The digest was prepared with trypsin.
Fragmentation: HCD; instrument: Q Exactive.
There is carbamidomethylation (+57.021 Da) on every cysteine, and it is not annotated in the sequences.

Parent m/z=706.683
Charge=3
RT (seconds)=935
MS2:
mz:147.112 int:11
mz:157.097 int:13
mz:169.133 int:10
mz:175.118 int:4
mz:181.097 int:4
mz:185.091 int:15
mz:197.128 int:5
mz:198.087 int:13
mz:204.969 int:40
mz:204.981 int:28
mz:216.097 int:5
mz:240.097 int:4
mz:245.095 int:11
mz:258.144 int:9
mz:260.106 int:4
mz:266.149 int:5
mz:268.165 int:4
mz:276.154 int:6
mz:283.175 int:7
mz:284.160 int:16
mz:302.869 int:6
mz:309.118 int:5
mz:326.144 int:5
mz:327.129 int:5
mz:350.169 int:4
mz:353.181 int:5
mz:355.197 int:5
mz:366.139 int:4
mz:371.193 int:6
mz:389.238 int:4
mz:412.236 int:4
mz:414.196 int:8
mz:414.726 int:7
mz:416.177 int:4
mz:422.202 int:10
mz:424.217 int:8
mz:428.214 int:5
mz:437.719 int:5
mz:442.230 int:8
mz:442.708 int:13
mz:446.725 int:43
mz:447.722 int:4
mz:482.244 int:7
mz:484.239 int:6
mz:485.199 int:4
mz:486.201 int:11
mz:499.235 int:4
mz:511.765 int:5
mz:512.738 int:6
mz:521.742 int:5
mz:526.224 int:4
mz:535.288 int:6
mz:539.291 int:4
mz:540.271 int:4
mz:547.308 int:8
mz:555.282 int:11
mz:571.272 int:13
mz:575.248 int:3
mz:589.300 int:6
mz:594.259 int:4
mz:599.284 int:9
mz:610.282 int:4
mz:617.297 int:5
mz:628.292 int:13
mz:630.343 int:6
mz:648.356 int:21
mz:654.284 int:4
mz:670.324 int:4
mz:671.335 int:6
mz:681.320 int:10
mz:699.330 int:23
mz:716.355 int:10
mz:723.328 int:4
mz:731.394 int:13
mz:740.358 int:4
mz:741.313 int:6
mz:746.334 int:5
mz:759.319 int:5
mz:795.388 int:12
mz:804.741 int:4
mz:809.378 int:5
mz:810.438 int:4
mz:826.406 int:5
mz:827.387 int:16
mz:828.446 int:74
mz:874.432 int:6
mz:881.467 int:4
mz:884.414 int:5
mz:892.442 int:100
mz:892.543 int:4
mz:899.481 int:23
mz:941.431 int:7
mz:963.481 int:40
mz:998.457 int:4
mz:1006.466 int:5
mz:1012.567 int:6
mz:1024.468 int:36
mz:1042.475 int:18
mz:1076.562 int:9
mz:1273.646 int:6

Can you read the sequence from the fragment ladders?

Precursor neutral mass is 2117.027 Da (m/z 706.683, charge state 3+).

Start at 19.018 (water plus a proton) and follow the y series from the C-terminus:
y1 147.112: +128.094 = K
y2 276.154: +129.042 = E
y3 389.238: +113.084 = L/I
y5 547.308: +158.070 = a gap that may be A + S, or G + T (this step gives no order)
y6 648.356: +101.048 = T
y7 795.388: +147.032 = M(+15.99)
y8 892.442: +97.054 = P
y9 963.481: +71.039 = A
y10 1076.562: +113.081 = L/I
Step from the last y ion to MH+: 1041.47 = an open gap

With a proton (1.007) as the starting point, the b ladder from the N-terminus reads:
b2 185.091: +184.084 = a gap that may be P + S (this step gives no order)
b3 284.160: +99.069 = V
b4 371.193: +87.033 = S
b5 442.230: +71.037 = A
b6 571.272: +129.042 = E
b7 628.292: +57.020 = G
b8 699.330: +71.038 = A
b9 827.387: +128.057 = Q
b10 884.414: +57.027 = G
b11 941.431: +57.017 = G
b12 1042.475: +101.044 = T

From these steps alone: <184.084>VSAEGAQGGTLAPM(ox)T<158.070>LEK. L stands for leucine or isoleucine, which have the same mass.

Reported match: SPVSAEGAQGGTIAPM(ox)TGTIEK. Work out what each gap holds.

184.084: SP, 184.085 by calculation
158.070: GT, 158.069 by calculation
Calculated mass 2117.031 Da; observed 2117.027 Da.

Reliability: highly likely
Labelled peaks: y1 (147.11), a2 (157.10), int. PV-CO (169.13), b2 (185.09), int. PV (197.13), int. GGT-H2O (198.09), int. GGT (216.10), int. PM(ox) (245.10), y2-H2O (258.14), b3-H2O (266.15), y2 (276.15), b3 (284.16), b4-H2O (353.18), int. PVSA (355.20), b4 (371.19), y3 (389.24), y8-CH4SO²⁺ (414.73), b5-H2O (424.22), y8-H2O²⁺ (437.72), b5 (442.23), y8²⁺ (446.73), y9²⁺ (482.24), int. PVSAE (484.24), y5 (547.31), b6 (571.27), b7-H2O (610.28), int. PM(ox)TGTI (617.30), b7 (628.29), y6-H2O (630.34), y6 (648.36), a8 (671.34), b8-H2O (681.32), b8 (699.33), y7-CH4SO (731.39), y7 (795.39), b9-H2O (809.38), b9 (827.39), y8-CH4SO (828.45), y18²⁺ (874.43), b10 (884.41), y8 (892.44), y9-CH4SO (899.48), b11 (941.43), y9 (963.48), y10-CH4SO (1012.57), b12-H2O (1024.47), b12 (1042.48), y10 (1076.56), y13-H2O (1273.65)